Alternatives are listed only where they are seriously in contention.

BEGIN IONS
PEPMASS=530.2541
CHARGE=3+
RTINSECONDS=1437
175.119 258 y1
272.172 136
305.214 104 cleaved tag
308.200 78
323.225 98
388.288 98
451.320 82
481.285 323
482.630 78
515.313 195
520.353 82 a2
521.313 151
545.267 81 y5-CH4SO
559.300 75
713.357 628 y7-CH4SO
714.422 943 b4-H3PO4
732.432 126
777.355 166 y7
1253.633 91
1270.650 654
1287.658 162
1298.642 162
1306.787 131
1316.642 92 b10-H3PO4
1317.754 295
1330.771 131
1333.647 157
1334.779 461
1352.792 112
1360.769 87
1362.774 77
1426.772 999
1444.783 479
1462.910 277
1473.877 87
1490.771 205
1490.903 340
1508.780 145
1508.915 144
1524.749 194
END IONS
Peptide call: (tmtpro)-RSPS(ph)PAAM(ox)SER
How sure: 30%
Other candidates: (tmtpro)-RSPSPAAM(ox)S(ph)ER, probability 20%; (tmtpro)-RS(ph)PSPAAM(ox)SER, probability 10%
Positional isomers that this scan does not fully resolve.
Precursor neutral mass: 1587.740 Da

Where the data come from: Species sampled: Mus musculus. Experimental condition: material: chondrocytes; extract: phosphopeptide enriched (Fe-NTA); fraction: 10. Peptides were produced with trypsin as the protease. Spectra from Orbitrap Fusion Lumos.